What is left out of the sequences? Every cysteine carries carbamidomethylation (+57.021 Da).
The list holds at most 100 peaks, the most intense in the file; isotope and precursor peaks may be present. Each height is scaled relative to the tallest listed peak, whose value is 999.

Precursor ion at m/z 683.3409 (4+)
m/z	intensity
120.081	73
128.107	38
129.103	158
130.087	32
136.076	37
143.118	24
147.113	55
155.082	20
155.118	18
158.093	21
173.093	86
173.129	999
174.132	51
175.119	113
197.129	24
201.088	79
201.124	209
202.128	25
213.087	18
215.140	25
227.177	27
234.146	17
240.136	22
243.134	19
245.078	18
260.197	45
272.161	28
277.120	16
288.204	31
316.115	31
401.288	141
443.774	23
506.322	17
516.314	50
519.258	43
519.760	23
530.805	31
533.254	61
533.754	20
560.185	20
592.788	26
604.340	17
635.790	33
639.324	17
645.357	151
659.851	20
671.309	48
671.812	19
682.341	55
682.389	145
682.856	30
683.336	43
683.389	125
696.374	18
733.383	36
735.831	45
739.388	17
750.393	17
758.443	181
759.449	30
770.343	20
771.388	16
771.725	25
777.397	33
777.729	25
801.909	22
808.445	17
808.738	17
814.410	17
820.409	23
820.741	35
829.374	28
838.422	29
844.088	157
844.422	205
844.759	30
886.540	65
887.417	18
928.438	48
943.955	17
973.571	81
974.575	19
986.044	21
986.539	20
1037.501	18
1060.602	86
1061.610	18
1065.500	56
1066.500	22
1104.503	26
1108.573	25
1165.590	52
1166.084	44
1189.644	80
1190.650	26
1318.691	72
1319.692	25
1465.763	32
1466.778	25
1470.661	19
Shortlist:
* SIAEDEDLRVHFEESSKLEDLLR, high, 90%
Mods: none
Molecular formula: C117H188N32O43
Calculated monoisotopic mass: 2729.3508 Da
Precursor error: -6.0 ppm
Intensity explained: 68%
Backbone bonds with an ion: 17 of 22
Species: Homo sapiens
Observed mass: 2729.334 Da
Order taken from the database: S1-I2, D5-D7, L8-V10
What each peak is: 175.119 -> y1; 288.204 -> y2; 401.288 -> y3; 516.314 -> y4; 645.357 -> y5; 758.443 -> y6; 886.540 -> y7; 443.774 -> y7^2; 973.571 -> y8; 1060.602 -> y9; 530.805 -> y9^2; 1189.644 -> y10; 1318.691 -> y11; 659.851 -> y11^2; 1465.763 -> y12; 733.383 -> y12^2; 801.909 -> y13^2; 986.044 -> y16^2; 1165.590 -> y19^2; 777.397 -> y19^3; 820.409 -> y20^3; 844.088 -> y21^3; 201.124 -> b2; 272.161 -> b3; 158.093 -> y1-17; 173.129 -> a2; 173.093 -> int AE-28; 201.088 -> int AE; 215.140 -> int LE-28; 227.177 -> int LL; 243.134 -> int LE; 245.078 -> int ED; 277.120 -> int FE; 316.115 -> int AED; 506.322 -> int LRVH; 120.081 -> immonium F; 174.132 -> a2 isotope; 202.128 -> b2 isotope; 759.449 -> y6 isotope; 777.729 -> y19^3 isotope; 820.741 -> y20^3 isotope; 844.422 -> y21^3 isotope; 844.759 -> y21^3 2nd isotope; 974.575 -> y8 isotope; 986.539 -> y16^2 isotope; 1061.610 -> y9 isotope; 1166.084 -> y19^2 isotope; 1190.650 -> y10 isotope; 1319.692 -> y11 isotope; 1466.778 -> y12 isotope

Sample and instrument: This sample is of Homo sapiens origin. Conditions of this sample: clinical group: histologically normal; time: fetal; material: liver; extract: basic reversed-phase peptide fractionation; method: basic reversed-phase fractionation, LTQ Orbitrap Elite; fraction: 06. Fragmentation method: HCD.